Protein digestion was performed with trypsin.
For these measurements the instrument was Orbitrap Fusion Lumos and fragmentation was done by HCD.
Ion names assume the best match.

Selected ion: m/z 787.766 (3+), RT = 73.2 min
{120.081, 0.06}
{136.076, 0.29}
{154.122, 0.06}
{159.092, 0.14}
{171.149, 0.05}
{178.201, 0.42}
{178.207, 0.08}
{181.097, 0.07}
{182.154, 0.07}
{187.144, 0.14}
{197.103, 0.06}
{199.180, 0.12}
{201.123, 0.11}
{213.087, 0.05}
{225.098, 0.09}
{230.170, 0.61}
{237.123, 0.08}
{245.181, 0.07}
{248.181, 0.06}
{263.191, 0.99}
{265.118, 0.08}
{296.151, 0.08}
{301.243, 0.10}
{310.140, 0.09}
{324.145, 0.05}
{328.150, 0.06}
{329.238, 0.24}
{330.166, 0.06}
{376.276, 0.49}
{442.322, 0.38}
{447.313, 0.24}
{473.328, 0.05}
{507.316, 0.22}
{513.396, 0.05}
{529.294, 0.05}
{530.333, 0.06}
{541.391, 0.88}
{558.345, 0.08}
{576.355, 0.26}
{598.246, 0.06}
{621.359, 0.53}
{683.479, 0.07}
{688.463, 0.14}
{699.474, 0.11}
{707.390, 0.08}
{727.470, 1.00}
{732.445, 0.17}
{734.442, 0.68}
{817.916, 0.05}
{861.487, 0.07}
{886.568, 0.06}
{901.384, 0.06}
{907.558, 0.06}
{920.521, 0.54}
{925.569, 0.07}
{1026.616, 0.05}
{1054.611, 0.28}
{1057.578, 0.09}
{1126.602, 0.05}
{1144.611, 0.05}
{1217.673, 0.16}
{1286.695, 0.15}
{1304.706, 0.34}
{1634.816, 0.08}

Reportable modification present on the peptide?
Yes, the following: a TMT 6/10/11-plex tag on the N-terminus and a TMT 6/10/11-plex tag on K15.

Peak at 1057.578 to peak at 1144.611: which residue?
Between the peaks lies a gap of 87.033, matching serine (S), for which the residue mass is 87.032.

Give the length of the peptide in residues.
A total of 15 residues.

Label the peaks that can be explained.
y1 (376.276) | y2 (507.316) | y3 (621.359) | y4 (734.442) | y5 (920.521) | y6 (1057.578) | y6²⁺ (529.294) | y7 (1144.611) | y11 (1634.816) | y11²⁺ (817.916) | b1 (329.238) | b2 (442.322) | b3 (541.391) | b4 (727.470) | b6 (925.569) | b7 (1054.611) | b8 (1217.673) | b9 (1304.706) | y7-H2O (1126.602) | b6-H2O (907.558) | b9-H2O (1286.695) | a1 (301.243) | a3 (513.396) | a4 (699.474) | a7 (1026.616) | internal SH-CO (197.103) | internal SH (225.098) | internal HW-CO (296.151) | internal PTE-H2O (310.140) | internal HW (324.145) | internal PTE (328.150) | imm(Y) (136.076) | imm(W) (159.092) | whole tag (230.170)

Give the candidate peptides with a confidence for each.
(tmt)-VLVWPTEYSHWINMK(tmt)
Conf.: very strong, 99%

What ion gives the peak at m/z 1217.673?
At m/z 1217.673 the ion is b8, which denotes the first 8 residues (VLVWPTEY), charge 1+.

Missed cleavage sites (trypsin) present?
No.

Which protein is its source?
UDP-glucuronosyltransferase (Ugt2b1, Q8R084), residues 26 to 40.

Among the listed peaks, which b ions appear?
b1, b2, b3, b4, b6, b7, b8 and b9.